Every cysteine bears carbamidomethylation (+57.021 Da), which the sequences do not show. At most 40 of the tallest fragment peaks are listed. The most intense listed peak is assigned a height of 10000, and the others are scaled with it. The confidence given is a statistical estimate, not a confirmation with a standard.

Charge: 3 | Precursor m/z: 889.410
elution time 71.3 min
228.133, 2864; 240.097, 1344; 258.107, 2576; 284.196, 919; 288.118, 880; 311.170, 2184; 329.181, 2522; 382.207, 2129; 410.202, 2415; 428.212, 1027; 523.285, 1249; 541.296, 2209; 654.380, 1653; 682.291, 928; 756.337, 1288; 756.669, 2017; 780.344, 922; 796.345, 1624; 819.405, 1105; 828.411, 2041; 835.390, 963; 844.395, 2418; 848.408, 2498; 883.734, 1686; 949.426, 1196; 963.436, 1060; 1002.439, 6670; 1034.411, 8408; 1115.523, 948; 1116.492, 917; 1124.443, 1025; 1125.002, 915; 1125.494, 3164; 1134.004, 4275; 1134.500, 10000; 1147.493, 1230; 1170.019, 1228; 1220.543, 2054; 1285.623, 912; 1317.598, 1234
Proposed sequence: INTAPTGDGVNDAVIDLNGASAADQTK and a potassium ion in place of a proton (+37.956 Da), position not fixed by the fragments, low, 40%
Precursor neutral mass: 2665.208 Da
Matched peaks:
| m/z | ion |
|---|---|
| 228.133 | b2 |
| 258.107 | internal-AAD |
| 284.196 | internal-AVI |
| 311.170 | b3-H2O |
| 329.181 | b3 |
| 382.207 | b4-H2O |
| 848.408 | y9 |
| 883.734 | precursor-NH3+++ |
| 1125.002 | y23-H2O++ |
| 1125.494 | y23-NH3++ |
| 1134.004 | y23++ |
| 1134.500 | y23++ isotope |
| 1285.623 | y13-H2O |

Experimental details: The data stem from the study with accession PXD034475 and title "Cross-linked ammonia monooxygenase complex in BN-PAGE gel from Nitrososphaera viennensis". This one is from Nitrososphaera viennensis EN76. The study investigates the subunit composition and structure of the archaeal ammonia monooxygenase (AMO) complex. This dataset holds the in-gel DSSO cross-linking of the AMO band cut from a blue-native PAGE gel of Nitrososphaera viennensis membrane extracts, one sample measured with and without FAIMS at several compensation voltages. Sample details: strain: EN76; material: membrane protein complex (ammonia monooxygenase band); treatment: DSSO cross-linking; medium: freshwater medium with ammonium chloride and pyruvate, continuous culture; extract: DDM membrane extract, BN-PAGE band 7. The sample was digested using trypsin. Instrument and fragmentation method: Q Exactive HF, HCD.